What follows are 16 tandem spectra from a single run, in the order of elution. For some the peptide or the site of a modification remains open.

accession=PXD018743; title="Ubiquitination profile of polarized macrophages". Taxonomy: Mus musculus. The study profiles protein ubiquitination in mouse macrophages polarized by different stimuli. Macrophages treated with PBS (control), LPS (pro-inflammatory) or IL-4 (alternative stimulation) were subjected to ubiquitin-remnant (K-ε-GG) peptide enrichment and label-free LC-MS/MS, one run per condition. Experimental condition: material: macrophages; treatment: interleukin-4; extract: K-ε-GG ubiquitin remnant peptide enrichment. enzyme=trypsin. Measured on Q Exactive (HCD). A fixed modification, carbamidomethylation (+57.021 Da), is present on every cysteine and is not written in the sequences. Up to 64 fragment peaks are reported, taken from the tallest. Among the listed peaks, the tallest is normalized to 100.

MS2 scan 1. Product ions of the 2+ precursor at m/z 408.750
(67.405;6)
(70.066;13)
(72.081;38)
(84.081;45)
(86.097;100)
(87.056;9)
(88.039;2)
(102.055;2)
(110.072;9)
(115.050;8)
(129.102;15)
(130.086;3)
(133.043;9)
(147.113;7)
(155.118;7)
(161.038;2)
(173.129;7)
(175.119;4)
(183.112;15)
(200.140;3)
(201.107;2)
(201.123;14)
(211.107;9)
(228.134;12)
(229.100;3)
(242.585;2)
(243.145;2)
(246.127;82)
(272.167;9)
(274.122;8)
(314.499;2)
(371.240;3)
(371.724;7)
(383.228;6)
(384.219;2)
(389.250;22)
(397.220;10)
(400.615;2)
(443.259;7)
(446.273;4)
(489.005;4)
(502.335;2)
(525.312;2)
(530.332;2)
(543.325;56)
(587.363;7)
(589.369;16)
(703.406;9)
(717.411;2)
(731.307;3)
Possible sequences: none found

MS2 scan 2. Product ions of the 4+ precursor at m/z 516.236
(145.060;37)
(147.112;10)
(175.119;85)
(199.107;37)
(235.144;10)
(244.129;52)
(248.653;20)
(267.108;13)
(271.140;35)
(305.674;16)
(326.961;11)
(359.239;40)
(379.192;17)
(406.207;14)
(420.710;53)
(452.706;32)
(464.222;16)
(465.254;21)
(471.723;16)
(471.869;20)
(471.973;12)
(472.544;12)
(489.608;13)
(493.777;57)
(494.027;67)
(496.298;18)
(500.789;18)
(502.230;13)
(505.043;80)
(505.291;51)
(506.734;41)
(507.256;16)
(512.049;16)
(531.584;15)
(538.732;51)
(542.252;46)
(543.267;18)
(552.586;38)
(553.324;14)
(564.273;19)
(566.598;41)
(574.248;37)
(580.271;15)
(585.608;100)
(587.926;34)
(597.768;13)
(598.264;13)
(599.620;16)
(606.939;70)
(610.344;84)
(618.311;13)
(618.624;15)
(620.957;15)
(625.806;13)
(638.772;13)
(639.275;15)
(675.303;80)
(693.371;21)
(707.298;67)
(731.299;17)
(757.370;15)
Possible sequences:
  SGVYK(gg)HEAGDM(ox)M(ox)GGHAIR - 0.99
Modified residues: a diglycine remnant of ubiquitin on K5, oxidation on M11 and oxidation on M12; Residues the ladder does not order: S1-G2, G9-D10, A16-I17
Annotated peaks: 145.060 b2; 175.119 y1; 244.129 b3; 248.653 y4++; 305.674 y6++; 359.239 y3; 379.192 y7++; 420.710 y8-CH4SO++; 452.706 y8++; 471.869 y13+++; 496.298 y4; 506.734 y10-CH4SO++; 538.732 y10++; 542.252 y11-CH4SO++; 543.267 int. YK(gg)H; 552.586 y14+++; 553.324 y5; 574.248 y11++; 606.939 y15+++; 610.344 y6; 638.772 y12++; 639.275 y12++ iso1; 675.303 y13-CH4SO++; 707.298 y13++; 757.370 y7

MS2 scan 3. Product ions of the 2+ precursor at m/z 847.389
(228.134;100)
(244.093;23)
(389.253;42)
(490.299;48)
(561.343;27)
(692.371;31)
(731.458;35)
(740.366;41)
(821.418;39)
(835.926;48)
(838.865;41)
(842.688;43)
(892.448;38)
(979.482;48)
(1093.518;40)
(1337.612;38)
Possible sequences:
  LNEDENSAEMATK(gg)K - 0.95
Modified residues: a diglycine remnant of ubiquitin on K13; Residues the ladder does not order: L1-N2, D4-E5, K13-K14
Annotated peaks: 228.134 b2; 244.093 int. NE; 389.253 y2; 490.299 y3; 561.343 y4; 692.371 y5; 821.418 y6; 838.865 p-NH3++; 892.448 y7; 979.482 y8; 1093.518 y9; 1337.612 y11

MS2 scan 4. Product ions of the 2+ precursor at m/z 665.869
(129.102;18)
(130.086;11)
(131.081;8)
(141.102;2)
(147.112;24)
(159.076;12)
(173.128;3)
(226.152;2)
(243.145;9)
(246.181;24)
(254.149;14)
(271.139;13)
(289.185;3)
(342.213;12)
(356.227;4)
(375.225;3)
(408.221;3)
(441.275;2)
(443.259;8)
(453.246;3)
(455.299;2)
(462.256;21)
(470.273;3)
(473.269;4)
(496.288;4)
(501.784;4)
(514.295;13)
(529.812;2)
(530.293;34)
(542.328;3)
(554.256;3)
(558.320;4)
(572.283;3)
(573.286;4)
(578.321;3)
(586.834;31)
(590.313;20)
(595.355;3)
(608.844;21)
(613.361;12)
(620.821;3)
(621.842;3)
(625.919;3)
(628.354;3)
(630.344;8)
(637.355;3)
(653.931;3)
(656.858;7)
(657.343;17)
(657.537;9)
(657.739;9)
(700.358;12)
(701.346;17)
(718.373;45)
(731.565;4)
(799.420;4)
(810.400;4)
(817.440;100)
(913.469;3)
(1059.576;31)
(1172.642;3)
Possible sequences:
  ASLK(gg)VQQSEVK - 0.99
Modified residues: a diglycine remnant of ubiquitin on K4; Residues the ladder does not order: none
Annotated peaks: 129.102 y1-H2O; 130.086 y1-NH3; 131.081 a2; 147.112 y1; 159.076 b2; 246.181 y2; 254.149 b3-H2O; 342.213 int. K(gg)V; 356.227 int. LK(gg); 375.225 y3; 443.259 int. SLK(gg); 455.299 int. LK(gg)V; 462.256 y4; 470.273 int. K(gg)VQ; 496.288 b4-H2O; 514.295 b4; 530.293 y8++; 542.328 int. SLK(gg)V; 573.286 y5-NH3; 578.321 y9-NH3++; 586.834 y9++; 590.313 y5; 595.355 b5-H2O; 613.361 b5; 621.842 y10-NH3++; 630.344 y10++; 656.858 p-H2O++; 700.358 y6-H2O; 701.346 y6-NH3; 718.373 y6; 799.420 y7-H2O; 817.440 y7; 1059.576 y8

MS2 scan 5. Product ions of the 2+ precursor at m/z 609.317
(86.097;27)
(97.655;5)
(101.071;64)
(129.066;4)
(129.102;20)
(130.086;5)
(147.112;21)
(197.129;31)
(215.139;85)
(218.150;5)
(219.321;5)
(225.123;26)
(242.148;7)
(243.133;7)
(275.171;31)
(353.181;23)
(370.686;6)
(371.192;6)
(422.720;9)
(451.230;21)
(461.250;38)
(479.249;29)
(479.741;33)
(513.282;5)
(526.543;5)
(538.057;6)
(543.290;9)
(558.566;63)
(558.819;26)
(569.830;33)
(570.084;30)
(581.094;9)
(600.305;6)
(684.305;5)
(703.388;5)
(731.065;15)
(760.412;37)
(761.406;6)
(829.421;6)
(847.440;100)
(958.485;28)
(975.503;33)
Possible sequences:
  ELQSGK(gg)WGAK - 0.99
Modified residues: a diglycine remnant of ubiquitin on K6; Residues the ladder does not order: E1-L2
Annotated peaks: 86.097 imm L/I; 101.071 imm Q; 129.066 int. GA; 129.102 y1-H2O; 130.086 y1-NH3; 147.112 y1; 215.139 a2; 218.150 y2; 225.123 b2-H2O; 242.148 int. LQ; 243.133 b2; 275.171 y3; 353.181 b3-H2O; 370.686 b6-NH3++; 371.192 b3; 461.250 y4; 479.249 y8-H2O++; 479.741 y8-NH3++; 600.305 p-H2O++; 703.388 y5; 760.412 y6; 847.440 y7; 975.503 y8

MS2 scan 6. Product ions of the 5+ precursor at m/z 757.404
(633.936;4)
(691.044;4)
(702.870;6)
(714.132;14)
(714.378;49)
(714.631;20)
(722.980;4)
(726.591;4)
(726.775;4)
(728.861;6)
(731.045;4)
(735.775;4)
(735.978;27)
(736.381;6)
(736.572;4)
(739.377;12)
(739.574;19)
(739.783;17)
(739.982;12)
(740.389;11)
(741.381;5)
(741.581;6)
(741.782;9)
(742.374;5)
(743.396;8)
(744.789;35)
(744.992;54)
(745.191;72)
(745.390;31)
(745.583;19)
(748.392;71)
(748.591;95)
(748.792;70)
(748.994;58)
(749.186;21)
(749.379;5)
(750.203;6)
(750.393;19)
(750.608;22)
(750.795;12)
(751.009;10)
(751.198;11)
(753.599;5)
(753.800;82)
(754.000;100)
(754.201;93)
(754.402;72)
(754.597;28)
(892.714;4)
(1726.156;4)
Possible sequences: none found

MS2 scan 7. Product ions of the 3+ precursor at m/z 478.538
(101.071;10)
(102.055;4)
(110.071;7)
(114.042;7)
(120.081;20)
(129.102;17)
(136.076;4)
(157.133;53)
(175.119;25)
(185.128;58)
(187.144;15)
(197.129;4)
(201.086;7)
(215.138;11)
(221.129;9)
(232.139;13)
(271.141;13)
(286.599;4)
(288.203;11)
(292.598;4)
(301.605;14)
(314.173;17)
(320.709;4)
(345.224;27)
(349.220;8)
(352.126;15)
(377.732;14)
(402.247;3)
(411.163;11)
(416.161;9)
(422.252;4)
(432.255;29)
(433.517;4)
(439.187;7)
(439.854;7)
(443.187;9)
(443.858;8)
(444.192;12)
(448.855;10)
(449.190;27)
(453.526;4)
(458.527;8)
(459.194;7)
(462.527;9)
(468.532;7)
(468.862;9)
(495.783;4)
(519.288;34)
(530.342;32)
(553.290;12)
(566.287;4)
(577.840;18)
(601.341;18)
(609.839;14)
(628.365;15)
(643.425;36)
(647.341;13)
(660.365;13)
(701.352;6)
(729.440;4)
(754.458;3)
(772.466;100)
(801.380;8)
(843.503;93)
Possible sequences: unassigned

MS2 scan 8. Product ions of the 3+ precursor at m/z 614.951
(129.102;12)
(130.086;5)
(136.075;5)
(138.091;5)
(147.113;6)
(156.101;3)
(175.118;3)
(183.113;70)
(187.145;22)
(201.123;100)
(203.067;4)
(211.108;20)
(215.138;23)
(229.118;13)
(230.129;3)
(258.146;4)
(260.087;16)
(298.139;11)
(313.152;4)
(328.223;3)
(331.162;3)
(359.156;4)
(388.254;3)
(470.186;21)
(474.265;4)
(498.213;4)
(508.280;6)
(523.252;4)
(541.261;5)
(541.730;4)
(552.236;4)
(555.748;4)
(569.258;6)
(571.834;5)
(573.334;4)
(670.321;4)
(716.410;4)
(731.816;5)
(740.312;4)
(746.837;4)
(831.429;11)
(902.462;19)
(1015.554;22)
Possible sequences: unassigned

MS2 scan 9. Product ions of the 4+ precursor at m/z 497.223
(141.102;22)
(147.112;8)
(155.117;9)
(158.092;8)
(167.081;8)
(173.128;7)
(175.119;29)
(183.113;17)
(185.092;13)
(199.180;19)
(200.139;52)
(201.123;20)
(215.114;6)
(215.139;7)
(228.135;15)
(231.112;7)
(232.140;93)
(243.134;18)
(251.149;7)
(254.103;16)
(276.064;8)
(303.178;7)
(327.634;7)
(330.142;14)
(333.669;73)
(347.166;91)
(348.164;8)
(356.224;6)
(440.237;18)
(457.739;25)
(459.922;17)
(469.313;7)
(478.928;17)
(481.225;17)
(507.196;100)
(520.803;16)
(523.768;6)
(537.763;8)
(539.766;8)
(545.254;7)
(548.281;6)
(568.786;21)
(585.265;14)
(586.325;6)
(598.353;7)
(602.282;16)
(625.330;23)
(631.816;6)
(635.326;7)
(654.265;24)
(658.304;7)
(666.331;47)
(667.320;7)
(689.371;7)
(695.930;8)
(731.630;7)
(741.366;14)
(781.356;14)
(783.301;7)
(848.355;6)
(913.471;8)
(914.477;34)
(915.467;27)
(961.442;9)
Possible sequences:
  LSK(gg)DKCDLEEFCDGR - 0.65
  LSKDK(gg)CDLEEFCDGR - 0.35
Annotated peaks for the leading candidate: 158.092 y1-NH3; 173.128 a2; 175.119 y1; 183.113 b2-H2O; 201.123 b2; 215.114 y2-NH3; 215.139 int. LE-CO; 232.140 y2; 243.134 int. LE; 254.103 y4++; 276.064 int. CD; 327.634 y5++; 330.142 y3-NH3; 347.166 y3; 481.225 b7++; 507.196 y4; 537.763 b8++; 602.282 b9++; 654.265 y5; 658.304 b10-NH3++; 783.301 y6; 961.442 b7

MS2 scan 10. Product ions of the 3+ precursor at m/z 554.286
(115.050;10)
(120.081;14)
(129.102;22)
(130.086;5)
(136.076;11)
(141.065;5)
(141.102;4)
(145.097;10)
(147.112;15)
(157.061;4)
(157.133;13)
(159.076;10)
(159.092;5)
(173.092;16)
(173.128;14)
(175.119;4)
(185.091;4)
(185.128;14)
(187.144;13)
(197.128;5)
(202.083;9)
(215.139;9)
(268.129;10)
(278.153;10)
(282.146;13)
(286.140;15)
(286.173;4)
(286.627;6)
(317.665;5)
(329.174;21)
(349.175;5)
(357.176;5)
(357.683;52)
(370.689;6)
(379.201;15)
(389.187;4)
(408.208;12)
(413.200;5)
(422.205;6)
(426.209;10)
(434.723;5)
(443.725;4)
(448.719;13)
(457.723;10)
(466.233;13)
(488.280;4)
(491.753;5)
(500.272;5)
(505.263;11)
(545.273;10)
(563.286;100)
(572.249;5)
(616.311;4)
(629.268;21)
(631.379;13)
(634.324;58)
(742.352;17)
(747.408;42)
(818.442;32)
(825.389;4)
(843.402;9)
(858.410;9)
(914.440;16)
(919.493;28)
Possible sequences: no peptide assigned

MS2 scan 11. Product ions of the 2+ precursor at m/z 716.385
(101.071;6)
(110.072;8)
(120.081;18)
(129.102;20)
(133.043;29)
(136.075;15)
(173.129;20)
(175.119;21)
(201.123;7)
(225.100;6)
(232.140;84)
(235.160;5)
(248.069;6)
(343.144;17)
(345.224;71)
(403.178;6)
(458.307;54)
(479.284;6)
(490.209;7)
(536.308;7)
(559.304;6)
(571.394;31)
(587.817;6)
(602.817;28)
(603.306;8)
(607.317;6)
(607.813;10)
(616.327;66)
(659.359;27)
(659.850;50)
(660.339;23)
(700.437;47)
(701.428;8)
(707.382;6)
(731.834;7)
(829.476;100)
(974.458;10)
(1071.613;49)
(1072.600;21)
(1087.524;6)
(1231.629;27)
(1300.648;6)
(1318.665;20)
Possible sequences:
  ISCK(gg)EELLLGR - 0.99
Modified residues: a diglycine remnant of ubiquitin on K4; Residues the ladder does not order: none
Annotated peaks: 133.043 imm C(cam); 173.129 a2; 175.119 y1; 201.123 b2; 232.140 y2; 248.069 int. SC; 343.144 b3-H2O; 345.224 y3; 458.307 y4; 490.209 int. SCK(gg); 536.308 y8++; 571.394 y5; 607.317 y9-H2O++; 607.813 y9-NH3++; 616.327 y9++; 659.850 y10++; 700.437 y6; 707.382 p-H2O++; 829.476 y7; 974.458 b7; 1071.613 y8; 1087.524 b8; 1231.629 y9; 1300.648 y10-H2O; 1318.665 y10

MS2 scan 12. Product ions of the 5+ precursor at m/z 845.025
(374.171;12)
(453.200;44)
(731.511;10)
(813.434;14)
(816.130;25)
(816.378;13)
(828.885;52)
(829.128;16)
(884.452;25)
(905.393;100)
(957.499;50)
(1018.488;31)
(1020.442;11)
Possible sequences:
  TIKDVFHNHGIHATTIQPEFASVGSK(gg)SSVLPCELACR - 0.45
  TIK(gg)DVFHNHGIHATTIQPEFASVGSKSSVLPCELACR - 0.15
Annotated peaks for the leading candidate: 374.171 int. PEF; 453.200 y7++; 884.452 b16-H2O++; 905.393 y7; 957.499 b17++; 1018.488 y8

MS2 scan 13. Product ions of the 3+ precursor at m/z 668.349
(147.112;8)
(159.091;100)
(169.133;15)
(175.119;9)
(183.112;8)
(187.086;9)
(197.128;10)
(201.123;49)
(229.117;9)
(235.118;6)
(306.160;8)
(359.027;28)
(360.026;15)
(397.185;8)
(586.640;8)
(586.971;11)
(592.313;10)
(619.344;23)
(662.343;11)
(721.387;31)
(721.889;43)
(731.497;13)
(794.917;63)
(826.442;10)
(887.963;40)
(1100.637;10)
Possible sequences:
  EVWFGFHQSVRPSLWK - 0.90
Modified residues: none; Residues the ladder does not order: E1-V2, G5-F6, H7-W15
Annotated peaks: 147.112 y1; 159.091 imm W; 201.123 a2; 229.117 b2; 397.185 b3-H2O; 592.313 y14+++; 619.344 y10++; 662.343 p-H2O+++; 721.387 y12++; 721.889 y12++ iso1; 794.917 y13++; 887.963 y14++

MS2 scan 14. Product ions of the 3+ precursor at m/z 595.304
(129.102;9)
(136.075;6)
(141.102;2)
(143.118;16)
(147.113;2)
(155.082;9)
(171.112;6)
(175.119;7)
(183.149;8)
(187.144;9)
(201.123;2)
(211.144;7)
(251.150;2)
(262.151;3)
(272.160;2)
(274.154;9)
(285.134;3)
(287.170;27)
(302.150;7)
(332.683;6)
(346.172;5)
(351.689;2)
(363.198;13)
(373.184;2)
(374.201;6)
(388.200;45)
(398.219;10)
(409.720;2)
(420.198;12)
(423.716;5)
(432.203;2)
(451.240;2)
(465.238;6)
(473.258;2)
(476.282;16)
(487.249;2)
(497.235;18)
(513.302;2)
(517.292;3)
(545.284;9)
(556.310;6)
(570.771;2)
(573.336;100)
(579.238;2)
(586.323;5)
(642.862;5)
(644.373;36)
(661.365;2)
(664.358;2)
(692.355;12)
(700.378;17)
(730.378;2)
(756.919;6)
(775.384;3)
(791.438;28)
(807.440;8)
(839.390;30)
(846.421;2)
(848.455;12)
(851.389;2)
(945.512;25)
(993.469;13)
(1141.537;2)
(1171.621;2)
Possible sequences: no peptide assigned

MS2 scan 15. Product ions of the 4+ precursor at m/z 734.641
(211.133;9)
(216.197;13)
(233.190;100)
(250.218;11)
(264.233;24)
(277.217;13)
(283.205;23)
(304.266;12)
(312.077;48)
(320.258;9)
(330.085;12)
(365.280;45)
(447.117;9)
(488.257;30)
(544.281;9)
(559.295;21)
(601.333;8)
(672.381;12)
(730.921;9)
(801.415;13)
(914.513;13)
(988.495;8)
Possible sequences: no confident match

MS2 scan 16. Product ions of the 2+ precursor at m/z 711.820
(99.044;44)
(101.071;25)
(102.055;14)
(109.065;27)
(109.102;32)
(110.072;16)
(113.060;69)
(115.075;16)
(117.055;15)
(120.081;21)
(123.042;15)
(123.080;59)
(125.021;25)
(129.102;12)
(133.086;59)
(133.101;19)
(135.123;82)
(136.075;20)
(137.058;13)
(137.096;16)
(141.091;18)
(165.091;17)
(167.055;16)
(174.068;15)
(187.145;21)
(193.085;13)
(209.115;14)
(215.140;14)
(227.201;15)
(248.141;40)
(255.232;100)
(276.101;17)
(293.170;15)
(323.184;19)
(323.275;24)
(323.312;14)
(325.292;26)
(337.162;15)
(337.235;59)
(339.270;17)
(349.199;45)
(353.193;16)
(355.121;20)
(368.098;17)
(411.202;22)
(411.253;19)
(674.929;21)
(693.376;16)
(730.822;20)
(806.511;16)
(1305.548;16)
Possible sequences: no reliable match